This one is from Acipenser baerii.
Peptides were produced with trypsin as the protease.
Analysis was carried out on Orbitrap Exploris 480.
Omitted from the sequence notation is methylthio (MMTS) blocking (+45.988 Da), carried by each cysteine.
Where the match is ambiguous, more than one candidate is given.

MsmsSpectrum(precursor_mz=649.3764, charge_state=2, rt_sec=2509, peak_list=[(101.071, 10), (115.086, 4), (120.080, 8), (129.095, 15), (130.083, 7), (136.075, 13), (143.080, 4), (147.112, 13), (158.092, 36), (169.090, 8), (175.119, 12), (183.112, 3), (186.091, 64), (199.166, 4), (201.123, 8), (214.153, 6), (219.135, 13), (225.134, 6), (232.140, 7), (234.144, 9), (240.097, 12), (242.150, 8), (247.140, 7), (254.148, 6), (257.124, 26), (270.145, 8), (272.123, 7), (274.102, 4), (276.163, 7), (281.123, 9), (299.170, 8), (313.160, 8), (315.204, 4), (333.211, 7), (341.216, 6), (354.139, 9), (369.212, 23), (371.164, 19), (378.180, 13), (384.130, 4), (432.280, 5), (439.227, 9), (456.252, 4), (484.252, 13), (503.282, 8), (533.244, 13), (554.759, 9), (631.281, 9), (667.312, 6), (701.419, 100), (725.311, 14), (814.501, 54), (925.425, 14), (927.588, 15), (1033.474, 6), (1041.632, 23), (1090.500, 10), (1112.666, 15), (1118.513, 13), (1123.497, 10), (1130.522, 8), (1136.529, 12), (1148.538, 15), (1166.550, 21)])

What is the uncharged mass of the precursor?
In daltons, 1296.738, from (m/z − 1.00728) × 2.

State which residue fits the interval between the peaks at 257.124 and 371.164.
Subtraction gives 114.040, which matches the residue mass of asparagine (N) (114.043).

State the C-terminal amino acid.
Residue: lysine (K).

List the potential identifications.
NAANILPTAVVSK, 0.99

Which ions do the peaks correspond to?
115.086 -> internal AA-CO, 143.080 -> internal AA, 147.112 -> y1, 158.092 -> a2, 234.144 -> y2, 240.097 -> b3-NH3, 257.124 -> b3, 270.145 -> internal PTA, 299.170 -> internal ANI, 315.204 -> y3-H2O, 333.211 -> y3, 341.216 -> internal NIL, 354.139 -> b4-NH3, 369.212 -> internal PTAV, 371.164 -> b4, 432.280 -> y4, 456.252 -> a5, 484.252 -> b5, 701.419 -> y7, 814.501 -> y8, 927.588 -> y9, 1041.632 -> y10, 1112.666 -> y11

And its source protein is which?
Vitellogenin (EOD39_12989, A0A662YPP2, Acipenser ruthenus), residues 649 to 661.

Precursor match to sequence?
That is an error of -1.5 ppm, since the calculated m/z is 649.3774.